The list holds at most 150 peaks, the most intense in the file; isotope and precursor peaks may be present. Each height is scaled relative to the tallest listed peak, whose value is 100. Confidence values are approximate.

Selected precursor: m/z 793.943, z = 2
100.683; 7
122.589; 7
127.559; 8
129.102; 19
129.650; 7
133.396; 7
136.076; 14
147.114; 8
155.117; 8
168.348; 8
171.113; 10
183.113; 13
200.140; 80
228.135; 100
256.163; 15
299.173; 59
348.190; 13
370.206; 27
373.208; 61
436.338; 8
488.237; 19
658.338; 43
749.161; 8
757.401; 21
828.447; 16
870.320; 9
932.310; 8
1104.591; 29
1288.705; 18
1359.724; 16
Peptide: NLAALYLAVGLDPEK (confidence 0.99)
Modified residues: none | Theoretical neutral mass: 1585.8716 Da | Intensity explained: 85% | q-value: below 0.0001 | Protein: Tryptophan--tRNA ligase (trpS, P21656) | Position in protein: 61-75 | Taxon: Bacillus subtilis | Observed mass: 1585.871 Da
Fragment assignments: y1 at 147.114 | y3 at 373.208 | y4 at 488.237 | y6 at 658.338 | y7 at 757.401 | y8 at 828.447 | y10 at 1104.591 | y12 at 1288.705 | y13 at 1359.724 | b2 at 228.135 | b3 at 299.173 | b4 at 370.206 | y1-18 at 129.102 | a2 at 200.140 | AV internal at 171.113 | LAA internal at 256.163 | ALY internal at 348.190 | imm. Y at 136.076

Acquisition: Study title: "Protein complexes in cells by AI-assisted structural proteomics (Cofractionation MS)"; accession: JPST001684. Organism(s): Bacillus subtilis subsp. subtilis str. 168. Sample conditions: strain: 168. The digestion used trypsin. The instrument was Q Exactive.